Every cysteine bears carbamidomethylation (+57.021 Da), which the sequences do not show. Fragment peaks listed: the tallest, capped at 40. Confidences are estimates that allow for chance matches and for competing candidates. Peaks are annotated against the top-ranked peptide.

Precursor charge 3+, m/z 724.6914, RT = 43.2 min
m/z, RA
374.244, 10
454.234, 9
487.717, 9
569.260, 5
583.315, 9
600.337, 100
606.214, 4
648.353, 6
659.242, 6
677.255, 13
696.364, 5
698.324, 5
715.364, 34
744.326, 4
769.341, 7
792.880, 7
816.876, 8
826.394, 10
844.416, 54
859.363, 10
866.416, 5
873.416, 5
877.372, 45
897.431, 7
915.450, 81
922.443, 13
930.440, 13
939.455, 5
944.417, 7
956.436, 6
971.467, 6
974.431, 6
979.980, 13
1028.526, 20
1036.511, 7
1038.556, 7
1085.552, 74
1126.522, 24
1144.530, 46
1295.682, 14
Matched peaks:
- y3, 374.244
- int PENL, 454.234
- y5-NH3, 583.315
- y5, 600.337
- y12^2+, 648.353
- y6-NH3, 698.324
- y6, 715.364
- b8-H2O, 744.326
- y7-H2O, 826.394
- y7, 844.416
- b9-H2O, 859.363
- b9, 877.372
- y8-H2O, 897.431
- y8, 915.450
- y17^2+, 922.443
- b10, 974.431
- y9, 1028.526
- y10, 1085.552
- b12-H2O, 1126.522
- b12, 1144.530
- y12, 1295.682
Likeliest peptide: SLAGDNGFDPLGLAEDPENLK (confident)
Precursor error: +6.5 ppm
Source protein: Chlorophyll a-b binding protein 4, chloroplastic (LHCA4, P27521)
Position in protein: 70-90
Organism: Arabidopsis thaliana
Precursor neutral mass: 2171.052 Da
Termini: one end was not made by the enzyme

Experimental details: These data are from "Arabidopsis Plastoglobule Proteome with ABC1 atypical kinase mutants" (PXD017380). The biological source of the sample is Arabidopsis thaliana. Experimental condition: strain: Col-0; time: 2.5 weeks growth; medium: soil, 16 hour photoperiod. Enzymatic digestion was performed using trypsin. Which instrument? Q Exactive.